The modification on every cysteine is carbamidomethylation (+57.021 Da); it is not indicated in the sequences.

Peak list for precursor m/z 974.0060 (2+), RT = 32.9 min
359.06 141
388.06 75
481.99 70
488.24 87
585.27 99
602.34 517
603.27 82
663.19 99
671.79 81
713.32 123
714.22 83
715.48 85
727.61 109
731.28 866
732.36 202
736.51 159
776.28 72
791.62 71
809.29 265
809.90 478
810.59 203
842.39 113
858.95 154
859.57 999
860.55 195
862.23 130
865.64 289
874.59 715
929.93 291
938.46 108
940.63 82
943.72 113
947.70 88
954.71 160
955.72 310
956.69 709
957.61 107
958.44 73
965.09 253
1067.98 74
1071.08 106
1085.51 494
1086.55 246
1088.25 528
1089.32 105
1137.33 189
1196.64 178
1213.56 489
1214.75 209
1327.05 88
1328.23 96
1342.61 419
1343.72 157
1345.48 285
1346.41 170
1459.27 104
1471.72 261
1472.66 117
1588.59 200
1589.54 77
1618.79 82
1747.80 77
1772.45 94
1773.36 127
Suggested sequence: AQEFEEQLLKENEALR (0.99)
PTMs: none | Elemental formula: C84H135N23O30 | Mass error: +11.8 ppm | Intensity explained: 68% | Bonds covered: 12 of 15 | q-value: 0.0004 | Source protein: Septation ring formation regulator EzrA (ezrA, A0A2T5IR57) | Residues whose order the peaks leave open: A14-R16
Annotated peaks: 359.06: y3, 488.24: y4, 585.27: y5-NH3, 602.34: y5, 603.27: y5 isotope, 671.79: y11++, 713.32: y6-H2O, 731.28: y6, 732.36: y6 isotope, 736.51: y12++, 809.90: y13++, 842.39: y7-NH3, 859.57: y7, 860.55: y7 isotope, 862.23: b7, 874.59: y14++, 938.46: y15++, 965.09: parent-H2O++, 1085.51: y9, 1086.55: y9 isotope, 1088.25: b9, 1089.32: b9 isotope, 1196.64: y10-NH3, 1213.56: y10, 1214.75: y10 isotope, 1342.61: y11, 1343.72: y11 isotope, 1345.48: b11, 1346.41: b11 isotope, 1471.72: y12, 1472.66: y12 isotope, 1588.59: b13, 1589.54: b13 isotope, 1618.79: y13, 1747.80: y14

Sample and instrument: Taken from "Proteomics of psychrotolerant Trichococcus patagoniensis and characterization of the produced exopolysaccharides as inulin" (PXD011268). This sample is of Trichococcus patagoniensis origin. Recorded for this sample: strain: DSM 18806T; material: cells; treatment: growth at 0 °C; extract: French press lysate, in-gel tryptic digest; fraction: gel slice b. Digestion enzyme: trypsin. MS instrument: LTQ Orbitrap | fragmentation: CID. Fragment tolerance: 0.5 m/z.